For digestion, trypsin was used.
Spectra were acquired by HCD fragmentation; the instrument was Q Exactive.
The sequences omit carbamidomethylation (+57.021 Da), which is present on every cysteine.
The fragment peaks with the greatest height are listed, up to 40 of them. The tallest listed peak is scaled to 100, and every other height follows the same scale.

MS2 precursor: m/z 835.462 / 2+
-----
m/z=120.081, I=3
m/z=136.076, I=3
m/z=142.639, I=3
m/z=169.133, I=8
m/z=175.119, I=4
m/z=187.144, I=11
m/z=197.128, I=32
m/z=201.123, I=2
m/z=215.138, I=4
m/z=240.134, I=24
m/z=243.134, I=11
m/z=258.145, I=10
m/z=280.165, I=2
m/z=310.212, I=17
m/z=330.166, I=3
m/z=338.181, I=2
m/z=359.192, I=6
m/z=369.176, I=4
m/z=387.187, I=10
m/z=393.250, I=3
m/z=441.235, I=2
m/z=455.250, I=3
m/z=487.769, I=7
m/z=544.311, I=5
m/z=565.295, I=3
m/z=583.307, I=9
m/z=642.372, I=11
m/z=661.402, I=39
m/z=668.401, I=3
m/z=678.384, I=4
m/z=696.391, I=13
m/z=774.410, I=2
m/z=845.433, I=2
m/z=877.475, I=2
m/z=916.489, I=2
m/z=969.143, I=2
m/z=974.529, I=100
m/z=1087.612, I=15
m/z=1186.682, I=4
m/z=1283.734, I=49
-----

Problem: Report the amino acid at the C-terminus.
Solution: Arginine, symbol R.

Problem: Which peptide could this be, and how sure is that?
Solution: GSLEPVIPTDPLIYR, probability 0.99

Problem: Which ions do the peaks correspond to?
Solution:
136.076  imm. Y
169.133  internal PV-28
175.119  y1
197.128  internal PV
201.123  internal SL
215.138  internal LE-28
240.134  b3-18
243.134  internal LE
258.145  b3
310.212  internal PVI
330.166  internal SLE
338.181  y2
359.192  a4
369.176  b4-18
387.187  b4
487.769  y8^2
544.311  y9^2
565.295  b6-18
583.307  b6
642.372  y11^2
661.402  y5
668.401  a7
678.384  b7-18
696.391  b7
877.475  y7
974.529  y8
1087.612  y9
1186.682  y10
1283.734  y11

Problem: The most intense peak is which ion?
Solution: You are looking at y8 at m/z 974.529, which corresponds to the last 8 residues (PTDPLIYR), charge 1+.